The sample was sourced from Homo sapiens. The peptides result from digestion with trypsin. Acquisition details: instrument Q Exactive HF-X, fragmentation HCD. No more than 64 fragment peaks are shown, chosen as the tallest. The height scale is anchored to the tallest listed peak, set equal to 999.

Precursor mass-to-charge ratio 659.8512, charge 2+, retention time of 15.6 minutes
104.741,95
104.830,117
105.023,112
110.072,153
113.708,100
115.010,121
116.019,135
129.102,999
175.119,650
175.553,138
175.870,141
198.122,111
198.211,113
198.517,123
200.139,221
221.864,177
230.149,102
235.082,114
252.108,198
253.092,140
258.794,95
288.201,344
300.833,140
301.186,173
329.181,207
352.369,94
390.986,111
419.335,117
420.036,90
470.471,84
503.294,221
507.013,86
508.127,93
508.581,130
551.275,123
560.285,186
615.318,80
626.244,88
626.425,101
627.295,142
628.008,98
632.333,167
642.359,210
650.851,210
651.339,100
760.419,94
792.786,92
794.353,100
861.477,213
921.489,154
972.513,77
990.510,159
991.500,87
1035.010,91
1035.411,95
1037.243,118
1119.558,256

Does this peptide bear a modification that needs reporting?
No, none.

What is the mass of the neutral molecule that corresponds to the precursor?
In daltons, 1317.688, from (m/z − 1.00728) × 2.

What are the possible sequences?
AKEETKEAGSLR [0.99]

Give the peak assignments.
y1 (175.119), b2 (200.139), y2 (288.201), a3 (301.186), b3 (329.181), y5 (503.294), y10-H2O²⁺ (551.275), y10²⁺ (560.285), y6 (632.333), precursor-H2O²⁺ (650.851), precursor-NH3²⁺ (651.339), y8 (861.477), y9-H2O (972.513), y9 (990.510), y10 (1119.558)

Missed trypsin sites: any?
2, C-terminal to K2 and K6.

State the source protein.
Lysine-specific demethylase 3B (KDM3B, Q7LBC6), residues 1233 to 1244.

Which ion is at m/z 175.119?
The peak at m/z 175.119 belongs to y1, i.e. the last residue (R), charge 1+.